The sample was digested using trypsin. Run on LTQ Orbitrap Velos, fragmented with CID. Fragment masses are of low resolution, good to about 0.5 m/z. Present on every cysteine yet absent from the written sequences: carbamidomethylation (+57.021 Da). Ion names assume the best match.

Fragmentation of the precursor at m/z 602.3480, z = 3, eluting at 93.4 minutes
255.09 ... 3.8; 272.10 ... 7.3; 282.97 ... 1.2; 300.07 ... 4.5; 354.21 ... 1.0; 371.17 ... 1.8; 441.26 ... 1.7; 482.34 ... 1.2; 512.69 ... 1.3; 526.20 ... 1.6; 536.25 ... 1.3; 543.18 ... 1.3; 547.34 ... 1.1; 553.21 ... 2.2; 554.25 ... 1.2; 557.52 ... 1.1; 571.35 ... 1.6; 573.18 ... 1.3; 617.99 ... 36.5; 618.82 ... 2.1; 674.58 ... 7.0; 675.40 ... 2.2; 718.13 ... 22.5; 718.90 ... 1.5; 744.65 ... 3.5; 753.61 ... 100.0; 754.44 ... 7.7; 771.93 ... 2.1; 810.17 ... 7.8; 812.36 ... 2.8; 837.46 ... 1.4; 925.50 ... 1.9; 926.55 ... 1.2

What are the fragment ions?
812.36 is y6; 925.50 is y7; 617.99 is y10++; 674.58 is y11++; 718.13 is y12++; 753.61 is y13++; 810.17 is y14++; 300.07 is b2; 744.65 is y13-H2O++; 553.21 is b5-H2O; 272.10 is a2; 926.55 is y7 isotope

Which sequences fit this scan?
WLASIPLVIHQQMLR
Confidence: 0.99

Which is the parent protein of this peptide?
Uncharacterized protein (mhp493, Q600G2, Mesomycoplasma hyopneumoniae), residues 1227 to 1241.

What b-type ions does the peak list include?
b2.